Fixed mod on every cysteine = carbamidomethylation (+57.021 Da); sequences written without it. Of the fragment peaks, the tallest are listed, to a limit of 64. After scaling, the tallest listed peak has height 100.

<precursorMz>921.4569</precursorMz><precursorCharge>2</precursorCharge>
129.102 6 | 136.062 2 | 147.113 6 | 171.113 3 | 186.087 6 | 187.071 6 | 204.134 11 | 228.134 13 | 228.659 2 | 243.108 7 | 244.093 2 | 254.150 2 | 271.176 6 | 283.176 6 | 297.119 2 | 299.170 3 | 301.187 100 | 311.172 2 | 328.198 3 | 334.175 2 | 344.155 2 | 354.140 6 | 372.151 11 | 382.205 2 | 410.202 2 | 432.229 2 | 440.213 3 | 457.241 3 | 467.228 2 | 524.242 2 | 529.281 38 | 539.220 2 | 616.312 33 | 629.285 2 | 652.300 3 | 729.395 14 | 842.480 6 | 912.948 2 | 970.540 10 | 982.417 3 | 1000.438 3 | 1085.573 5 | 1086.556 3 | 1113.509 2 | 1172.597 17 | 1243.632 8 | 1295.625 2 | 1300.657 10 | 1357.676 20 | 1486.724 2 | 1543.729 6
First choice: IGGAGEGGASDGAILSPMPGK - very strong
Formula: C77H128N22O28S
Precursor mass error: +0.2 ppm
Backbone bonds with an ion: 18 of 20
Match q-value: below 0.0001
Protein match: Methylcrotonyl-CoA carboxylase biotin-containing subunit (CCNA_02250, A0A0H3C9X8)
Residues: 571-591
Organism: Caulobacter vibrioides
Order not fixed by the main ion series: I1-G2, G12-A13
Identified fragments: 147.11: y1 +K | 204.13: y2 +G | 301.19: y3 +P | 432.23: y4 +M | 529.28: y5 +P | 616.31: y6 +S | 729.40: y7 +L | 842.48: y8 +I | 970.54: y10 +GA | 1085.57: y11 +D | 1172.60: y12 +S | 1243.63: y13 +A | 1300.66: y14 +G | 1357.68: y15 +G | 1486.72: y16 +E | 1543.73: y17 +G | 171.11: b2 +IG | 228.13: b3 +G | 299.17: b4 +A | 1000.44: b13 | 1113.51: b14 +I | 129.10: y1-H2O | 283.18: y3-H2O | 467.23: b6-H2O | 524.24: b7-H2O | 652.30: b9-H2O | 982.42: b13-H2O | 1295.63: b16-H2O | 271.18: a4 | 912.95: parent-NH3^2 | 186.09: int(GGA) | 187.07: int(GE) | 243.11: int(GGAG) | 244.09: int(GEG)

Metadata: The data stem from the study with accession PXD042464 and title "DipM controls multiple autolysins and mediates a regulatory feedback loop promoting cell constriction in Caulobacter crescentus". Organism(s): Caulobacter vibrioides. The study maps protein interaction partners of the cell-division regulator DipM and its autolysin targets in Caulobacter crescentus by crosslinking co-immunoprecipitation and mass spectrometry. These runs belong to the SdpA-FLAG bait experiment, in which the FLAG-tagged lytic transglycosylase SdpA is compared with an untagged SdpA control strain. Sample conditions: strain: NA1000 derivative; material: cells; extract: anti-FLAG co-immunoprecipitation after formaldehyde crosslinking. The digest was prepared with trypsin. Measured on Q Exactive Plus (HCD).